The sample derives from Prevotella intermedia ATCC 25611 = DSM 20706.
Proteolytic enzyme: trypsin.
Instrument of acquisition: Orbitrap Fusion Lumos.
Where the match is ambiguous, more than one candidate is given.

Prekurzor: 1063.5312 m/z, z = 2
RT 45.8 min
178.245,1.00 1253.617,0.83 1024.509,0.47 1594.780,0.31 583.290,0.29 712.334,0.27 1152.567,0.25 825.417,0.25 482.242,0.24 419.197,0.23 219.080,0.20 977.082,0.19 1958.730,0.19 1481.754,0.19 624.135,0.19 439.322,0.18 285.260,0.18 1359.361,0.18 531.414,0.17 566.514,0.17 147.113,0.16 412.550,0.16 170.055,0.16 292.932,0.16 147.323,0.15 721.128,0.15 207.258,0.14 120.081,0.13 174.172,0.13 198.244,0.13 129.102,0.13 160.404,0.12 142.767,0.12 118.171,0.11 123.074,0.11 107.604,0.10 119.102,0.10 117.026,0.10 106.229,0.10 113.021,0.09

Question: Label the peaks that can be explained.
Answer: 147.11 = y1 | 482.24 = y4 | 583.29 = y5 | 712.33 = y6 | 825.42 = y7 | 1024.51 = y9 | 1152.57 = y10 | 1253.62 = y11 | 1594.78 = y14 | 419.20 = b4 | 129.10 = y1-H2O | 219.08 = internal-M(+15.99)A | 120.08 = immonium F

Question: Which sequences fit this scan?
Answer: {"VTM(+15.99)ALNNITQAQLETGMFK": "confident, 99%"}